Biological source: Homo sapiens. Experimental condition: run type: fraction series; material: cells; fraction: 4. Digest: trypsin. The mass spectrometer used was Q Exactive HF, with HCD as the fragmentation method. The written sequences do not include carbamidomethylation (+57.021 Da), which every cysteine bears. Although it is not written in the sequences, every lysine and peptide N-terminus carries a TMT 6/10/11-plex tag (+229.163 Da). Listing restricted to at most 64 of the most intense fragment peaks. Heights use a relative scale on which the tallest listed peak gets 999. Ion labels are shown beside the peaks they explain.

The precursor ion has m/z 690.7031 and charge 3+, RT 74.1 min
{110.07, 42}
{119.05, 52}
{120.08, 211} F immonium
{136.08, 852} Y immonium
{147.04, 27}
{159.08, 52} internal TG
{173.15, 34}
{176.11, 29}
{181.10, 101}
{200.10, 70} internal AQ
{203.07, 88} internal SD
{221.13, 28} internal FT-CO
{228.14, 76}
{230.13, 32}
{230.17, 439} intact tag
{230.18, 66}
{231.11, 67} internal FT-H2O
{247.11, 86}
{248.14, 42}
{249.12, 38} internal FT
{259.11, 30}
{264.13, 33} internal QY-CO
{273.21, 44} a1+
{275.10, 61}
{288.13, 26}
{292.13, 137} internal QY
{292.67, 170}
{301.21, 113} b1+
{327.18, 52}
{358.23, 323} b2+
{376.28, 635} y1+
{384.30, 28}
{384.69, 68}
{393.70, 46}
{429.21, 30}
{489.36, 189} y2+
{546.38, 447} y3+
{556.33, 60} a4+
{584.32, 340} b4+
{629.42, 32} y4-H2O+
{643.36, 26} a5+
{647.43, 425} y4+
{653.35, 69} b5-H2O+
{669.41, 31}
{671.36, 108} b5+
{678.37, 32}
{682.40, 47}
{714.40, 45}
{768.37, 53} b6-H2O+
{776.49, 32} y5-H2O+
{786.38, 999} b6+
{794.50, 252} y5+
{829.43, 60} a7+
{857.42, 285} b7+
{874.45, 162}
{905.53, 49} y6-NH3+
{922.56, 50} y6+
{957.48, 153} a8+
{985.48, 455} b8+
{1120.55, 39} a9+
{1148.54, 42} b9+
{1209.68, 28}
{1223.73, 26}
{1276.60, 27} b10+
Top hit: AGPESDAQYQFTGIK
Estimated probability: 99%
Modifications: only the fixed ones | Molecular formula: C87[13C]8H146N20[15N]2O29 | Calculated mass: 2069.0835 Da | Mass error: +1.9 ppm | Matched intensity: 83% | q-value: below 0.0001 | Protein match: ATP synthase F(0) complex subunit k, mitochondrial (ATP5MK, Q96IX5) | Taxon: Homo sapiens | Observed mass: 2069.087 Da